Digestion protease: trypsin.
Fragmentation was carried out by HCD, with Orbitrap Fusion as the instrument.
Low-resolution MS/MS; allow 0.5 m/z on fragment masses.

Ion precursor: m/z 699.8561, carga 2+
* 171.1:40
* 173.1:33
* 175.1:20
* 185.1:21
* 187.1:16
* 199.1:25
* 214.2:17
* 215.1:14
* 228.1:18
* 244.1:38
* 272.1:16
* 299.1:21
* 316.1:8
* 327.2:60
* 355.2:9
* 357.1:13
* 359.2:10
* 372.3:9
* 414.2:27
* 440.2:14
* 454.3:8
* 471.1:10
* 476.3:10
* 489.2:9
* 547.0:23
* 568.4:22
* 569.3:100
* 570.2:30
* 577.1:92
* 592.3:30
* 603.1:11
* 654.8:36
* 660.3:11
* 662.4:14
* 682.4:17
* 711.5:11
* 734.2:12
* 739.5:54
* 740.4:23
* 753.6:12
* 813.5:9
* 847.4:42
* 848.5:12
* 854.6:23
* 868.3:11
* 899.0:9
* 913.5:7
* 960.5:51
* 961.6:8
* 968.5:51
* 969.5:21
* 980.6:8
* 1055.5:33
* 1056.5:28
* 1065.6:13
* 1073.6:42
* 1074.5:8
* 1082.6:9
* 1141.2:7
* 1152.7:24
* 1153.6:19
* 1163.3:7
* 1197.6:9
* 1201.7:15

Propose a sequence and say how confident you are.
MDPSNDGLPLAIR
Conf.: 0.99

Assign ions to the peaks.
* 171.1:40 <n/a>
* 173.1:33 <n/a>
* 175.1:20 <y1+>
* 185.1:21 <n/a>
* 187.1:16 <n/a>
* 199.1:25 <n/a>
* 214.2:17 <n/a>
* 215.1:14 <n/a>
* 228.1:18 <n/a>
* 244.1:38 <n/a>
* 272.1:16 <n/a>
* 299.1:21 <n/a>
* 316.1:8 <a3+>
* 327.2:60 <n/a>
* 355.2:9 <n/a>
* 357.1:13 <n/a>
* 359.2:10 <y3+>
* 372.3:9 <n/a>
* 414.2:27 <n/a>
* 440.2:14 <n/a>
* 454.3:8 <y4-H2O+>
* 471.1:10 <n/a>
* 476.3:10 <n/a>
* 489.2:9 <n/a>
* 547.0:23 <n/a>
* 568.4:22 <n/a>
* 569.3:100 <y5+>
* 570.2:30 <y5+ iso1>
* 577.1:92 <y11++>
* 592.3:30 <n/a>
* 603.1:11 <n/a>
* 654.8:36 <n/a>
* 660.3:11 <b6+>
* 662.4:14 <n/a>
* 682.4:17 <y6+>
* 711.5:11 <n/a>
* 734.2:12 <n/a>
* 739.5:54 <y7+>
* 740.4:23 <y7+ iso1>
* 753.6:12 <n/a>
* 813.5:9 <n/a>
* 847.4:42 <n/a>
* 848.5:12 <n/a>
* 854.6:23 <y8+>
* 868.3:11 <n/a>
* 899.0:9 <n/a>
* 913.5:7 <n/a>
* 960.5:51 <n/a>
* 961.6:8 <n/a>
* 968.5:51 <y9+>
* 969.5:21 <y9+ iso1>
* 980.6:8 <n/a>
* 1055.5:33 <y10+>
* 1056.5:28 <n/a>
* 1065.6:13 <n/a>
* 1073.6:42 <n/a>
* 1074.5:8 <n/a>
* 1082.6:9 <n/a>
* 1141.2:7 <n/a>
* 1152.7:24 <y11+>
* 1153.6:19 <y11+ iso1>
* 1163.3:7 <n/a>
* 1197.6:9 <n/a>
* 1201.7:15 <n/a>